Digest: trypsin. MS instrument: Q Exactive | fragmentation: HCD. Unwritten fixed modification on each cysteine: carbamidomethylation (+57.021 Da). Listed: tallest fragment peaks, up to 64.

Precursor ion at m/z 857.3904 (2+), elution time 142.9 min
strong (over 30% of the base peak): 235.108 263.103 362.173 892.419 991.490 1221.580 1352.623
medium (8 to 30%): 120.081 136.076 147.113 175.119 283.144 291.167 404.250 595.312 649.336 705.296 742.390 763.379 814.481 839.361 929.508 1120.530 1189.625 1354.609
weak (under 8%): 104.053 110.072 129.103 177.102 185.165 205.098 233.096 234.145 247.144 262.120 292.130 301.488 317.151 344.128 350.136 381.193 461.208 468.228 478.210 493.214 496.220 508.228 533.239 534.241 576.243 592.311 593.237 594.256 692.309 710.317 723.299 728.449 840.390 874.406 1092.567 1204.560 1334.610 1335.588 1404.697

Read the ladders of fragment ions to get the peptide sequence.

The precursor sits at m/z 857.3904 with charge 2+, so the neutral mass is 1712.766 Da.

Reading from the C-terminal end, the y series starts at water plus a proton (19.018):
y1 147.113: +128.095 = K
y2 234.145: +87.032 = S
y3 291.167: +57.022 = G
y4 404.250: +113.083 = L/I
y6 592.311: +188.061 = possibly G + M, or S + T (order not shown)
y7 649.336: +57.025 = G
y8 763.379: +114.043 = N
y9 892.419: +129.040 = E
y10 991.490: +99.071 = V
y11 1120.530: +129.040 = E
y12 1221.580: +101.050 = T
y13 1352.623: +131.043 = M
Spacing between the final y ion and MH+: 361.15 = a gap of unknown composition

b series, N-terminal end first, starting from the mass of a proton (1.007):
b2 263.103: +262.096 = possibly D + F, or M + M (order not shown)
b3 362.173: +99.070 = V
b4 493.214: +131.041 = M
b5 594.256: +101.042 = T
b6 723.299: +129.043 = E

These singly charged ions give only part of the sequence: <262.096>VMTEVENG<188.061>LGSK. Leu and Ile weigh the same, so both are written L.

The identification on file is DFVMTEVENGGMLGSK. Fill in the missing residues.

The gap of 262.096 is DF, calculated 262.095.
The gap of 188.061 is GM, calculated 188.062.
The whole peptide comes to 1712.775 Da, against 1712.766 measured.

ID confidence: good, 90%
Annotation:
b2	263.103
a2	235.108
b3	362.173
y12	1221.580
y9	892.419
y10	991.490
y13	1352.623
immonium F	120.081
y11	1120.530
y8	763.379
y3	291.167
y7	649.336
y4	404.250
y1	147.113
b6-H2O	705.296
y9-H2O	874.406
internal-MT	233.096
y6	592.311
b5	594.256
y13-H2O	1334.610
y1-H2O	129.103
y13-NH3	1335.588
b5-H2O	576.243
internal-VMTE	461.208
immonium M	104.053
b4	493.214
y2	234.145
y12-NH3	1204.560
internal-FV	247.144
b6	723.299